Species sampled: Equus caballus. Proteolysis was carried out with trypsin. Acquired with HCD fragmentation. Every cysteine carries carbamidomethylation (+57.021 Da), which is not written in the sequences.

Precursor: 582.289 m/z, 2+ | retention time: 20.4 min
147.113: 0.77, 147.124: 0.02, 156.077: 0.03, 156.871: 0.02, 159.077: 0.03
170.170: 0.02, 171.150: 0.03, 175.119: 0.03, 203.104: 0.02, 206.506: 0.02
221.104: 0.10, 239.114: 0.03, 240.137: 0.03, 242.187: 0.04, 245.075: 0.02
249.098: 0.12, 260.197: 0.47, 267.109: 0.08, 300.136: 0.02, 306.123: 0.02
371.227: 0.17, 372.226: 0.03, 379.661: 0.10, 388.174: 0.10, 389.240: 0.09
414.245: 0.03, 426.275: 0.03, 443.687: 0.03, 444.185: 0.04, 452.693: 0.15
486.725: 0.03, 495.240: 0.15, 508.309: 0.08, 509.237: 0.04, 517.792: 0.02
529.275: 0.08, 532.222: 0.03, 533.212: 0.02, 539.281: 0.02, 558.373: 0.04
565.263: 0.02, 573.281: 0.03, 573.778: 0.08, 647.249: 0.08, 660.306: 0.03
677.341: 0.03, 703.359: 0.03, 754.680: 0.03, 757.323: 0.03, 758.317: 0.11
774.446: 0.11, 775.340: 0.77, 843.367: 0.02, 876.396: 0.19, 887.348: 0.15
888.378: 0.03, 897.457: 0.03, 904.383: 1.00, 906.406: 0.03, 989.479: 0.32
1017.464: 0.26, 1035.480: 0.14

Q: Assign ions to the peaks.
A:
y_1: 147.113
y_2: 260.197
y_3: 389.240
y_8: 1035.480
b_3: 414.245
b_4: 529.275
b_6: 775.340
b_6^2: 388.174
b_7: 904.383
b_7^2: 452.693
b_8: 1017.464
b_8^2: 509.237
y_2-18: 242.187
y_3-18: 371.227
b_2-18: 240.137
b_6-18: 757.323
b_6-17: 758.317
b_6-17^2: 379.661
b_7-17: 887.348
b_7-18^2: 443.687
b_7-17^2: 444.185
precursor-18^2: 573.281
precursor-17^2: 573.778
internal DE: 245.075
internal ERDM: 532.222

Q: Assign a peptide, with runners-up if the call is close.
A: KERDMDELK
ID confidence: 99%

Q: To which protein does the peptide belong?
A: Sodium/potassium-transporting ATPase subunit alpha-1 (ATP1A1, P18907), residues 26 to 34; it is shared, with other genes numbering 1.